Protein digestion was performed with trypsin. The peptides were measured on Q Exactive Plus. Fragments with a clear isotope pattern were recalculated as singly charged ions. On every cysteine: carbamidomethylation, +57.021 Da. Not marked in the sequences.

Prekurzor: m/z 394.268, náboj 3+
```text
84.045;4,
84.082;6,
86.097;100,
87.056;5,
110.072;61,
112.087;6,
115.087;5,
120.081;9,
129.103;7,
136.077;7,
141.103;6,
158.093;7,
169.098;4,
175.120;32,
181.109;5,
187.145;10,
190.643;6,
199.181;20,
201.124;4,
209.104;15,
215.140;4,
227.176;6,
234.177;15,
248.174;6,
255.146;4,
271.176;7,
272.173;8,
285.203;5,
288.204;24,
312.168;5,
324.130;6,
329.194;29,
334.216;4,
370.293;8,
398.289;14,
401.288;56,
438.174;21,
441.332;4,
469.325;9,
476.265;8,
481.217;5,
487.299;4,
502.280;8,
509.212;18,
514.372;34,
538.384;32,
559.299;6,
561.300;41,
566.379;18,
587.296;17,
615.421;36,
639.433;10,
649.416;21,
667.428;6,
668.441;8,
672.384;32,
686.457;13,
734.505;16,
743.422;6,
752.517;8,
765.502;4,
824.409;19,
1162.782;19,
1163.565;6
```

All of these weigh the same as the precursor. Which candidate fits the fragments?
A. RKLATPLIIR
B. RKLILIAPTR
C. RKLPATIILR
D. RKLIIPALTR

C fits best. In terms of matched b and y ions, the counts are 9 for A, 3 for B, 12 for C and 3 for D.

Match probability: 99%
Annotation:
| m/z | ion |
|---|---|
| 84.082 | imm(K-NH3) |
| 86.097 | imm(L/I) |
| 112.087 | imm(R-NH3) |
| 141.103 | internal PA-CO |
| 158.093 | y_1-NH3 |
| 169.098 | internal PA |
| 175.120 | y_1 |
| 187.145 | internal TI-CO |
| 190.643 | b_3-H2O²⁺ |
| 199.181 | internal II-CO |
| 215.140 | internal TI |
| 227.176 | internal II |
| 248.174 | b_4²⁺ |
| 271.176 | y_2-NH3 |
| 285.203 | b_2 |
| 288.204 | y_2 |
| 334.216 | b_6²⁺ |
| 370.293 | a_3 |
| 398.289 | b_3 |
| 401.288 | y_3 |
| 514.372 | y_4 |
| 538.384 | a_5 |
| 566.379 | b_5 |
| 615.421 | y_5 |
| 639.433 | a_6 |
| 649.416 | b_6-H2O |
| 667.428 | b_6 |
| 668.441 | y_6-H2O |
| 686.457 | y_6 |
| 765.502 | y_7-H2O |